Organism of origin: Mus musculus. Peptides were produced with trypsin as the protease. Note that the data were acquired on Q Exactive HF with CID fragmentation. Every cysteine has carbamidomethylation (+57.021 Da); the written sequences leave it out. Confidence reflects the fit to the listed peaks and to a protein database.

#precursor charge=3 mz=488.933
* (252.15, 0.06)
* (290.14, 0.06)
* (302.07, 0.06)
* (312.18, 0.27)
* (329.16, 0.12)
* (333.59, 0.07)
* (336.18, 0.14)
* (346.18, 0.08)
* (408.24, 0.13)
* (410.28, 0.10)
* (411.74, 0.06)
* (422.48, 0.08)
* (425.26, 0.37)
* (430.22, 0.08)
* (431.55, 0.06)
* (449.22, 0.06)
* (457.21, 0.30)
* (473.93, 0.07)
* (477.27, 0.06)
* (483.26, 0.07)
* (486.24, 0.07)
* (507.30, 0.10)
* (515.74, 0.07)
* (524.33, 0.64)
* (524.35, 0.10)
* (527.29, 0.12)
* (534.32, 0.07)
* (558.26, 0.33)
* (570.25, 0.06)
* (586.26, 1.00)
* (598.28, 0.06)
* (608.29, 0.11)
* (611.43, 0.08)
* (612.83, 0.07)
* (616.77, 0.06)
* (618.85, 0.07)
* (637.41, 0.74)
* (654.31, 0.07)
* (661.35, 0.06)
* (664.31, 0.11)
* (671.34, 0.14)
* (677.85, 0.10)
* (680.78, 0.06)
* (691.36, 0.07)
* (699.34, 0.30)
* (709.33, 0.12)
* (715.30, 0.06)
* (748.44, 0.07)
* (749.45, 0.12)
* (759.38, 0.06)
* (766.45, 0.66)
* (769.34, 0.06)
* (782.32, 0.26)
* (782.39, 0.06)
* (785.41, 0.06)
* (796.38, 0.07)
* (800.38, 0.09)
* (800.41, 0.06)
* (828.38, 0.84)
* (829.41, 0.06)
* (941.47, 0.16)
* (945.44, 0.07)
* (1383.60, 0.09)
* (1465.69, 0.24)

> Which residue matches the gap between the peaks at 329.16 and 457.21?
The separation is 128.05, consistent with glutamine (Q) at residue mass 128.06.

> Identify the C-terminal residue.
R, that is, arginine.

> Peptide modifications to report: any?
Modifications to report: none.

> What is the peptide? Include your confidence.
GRDQEIELVIHR [high]

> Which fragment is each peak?
312.18 y2 | 329.16 b3 | 408.24 y3-NH3 | 425.26 y3 | 457.21 b4 | 483.26 parent-NH3^3 | 507.30 y4-NH3 | 524.33 y4 | 558.26 a5 | 586.26 b5 | 637.41 y5 | 699.34 b6 | 748.44 y6-H2O | 766.45 y6 | 828.38 b7 | 941.47 b8

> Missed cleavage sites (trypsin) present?
1 skipped, after R2.

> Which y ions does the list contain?
y2, y3, y4, y5 and y6.

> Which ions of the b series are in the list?
b3, b4, b5, b6, b7 and b8.

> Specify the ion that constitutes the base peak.
The ion b5 gives the peak at m/z 586.26; it corresponds to the first 5 residues (GRDQE), charge 1+.